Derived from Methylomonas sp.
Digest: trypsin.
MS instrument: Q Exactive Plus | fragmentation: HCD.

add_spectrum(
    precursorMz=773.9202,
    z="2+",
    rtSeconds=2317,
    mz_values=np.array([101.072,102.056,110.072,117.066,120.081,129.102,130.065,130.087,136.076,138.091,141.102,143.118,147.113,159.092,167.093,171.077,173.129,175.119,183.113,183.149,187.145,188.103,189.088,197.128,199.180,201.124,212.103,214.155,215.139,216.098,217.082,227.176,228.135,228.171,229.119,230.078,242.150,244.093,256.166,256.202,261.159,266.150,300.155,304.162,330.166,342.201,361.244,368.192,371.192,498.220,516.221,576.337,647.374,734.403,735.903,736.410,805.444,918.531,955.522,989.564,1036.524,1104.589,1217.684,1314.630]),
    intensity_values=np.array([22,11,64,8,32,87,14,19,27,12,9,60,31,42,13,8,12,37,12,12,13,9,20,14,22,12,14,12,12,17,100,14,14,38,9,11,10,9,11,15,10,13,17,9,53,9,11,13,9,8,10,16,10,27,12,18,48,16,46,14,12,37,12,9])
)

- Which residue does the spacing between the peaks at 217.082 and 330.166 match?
  The observed gap, 113.084, agrees with the residue mass of leucine or isoleucine (L/I), 113.084.

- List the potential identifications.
  SELIDAIASASQLTK
P(correct): 99%

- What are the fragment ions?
  101.072 (imm. Q), 102.056 (imm. E), 129.102 (y1-18), 130.087 (y1-17), 147.113 (y1), 189.088 (a2), 217.082 (b2), 256.166 (int AIA), 300.155 (int IDA), 330.166 (b3), 342.201 (int LID), 361.244 (y3), 371.192 (int DAIA), 576.337 (y5), 647.374 (y6), 734.403 (y7), 805.444 (y8), 918.531 (y9), 989.564 (y10), 1104.589 (y11), 1217.684 (y12)

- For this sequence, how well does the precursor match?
  Theory gives m/z 773.9198; the error is then +0.5 ppm.

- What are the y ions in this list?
  y1, y3, y5, y6, y7, y8, y9, y10, y11 and y12.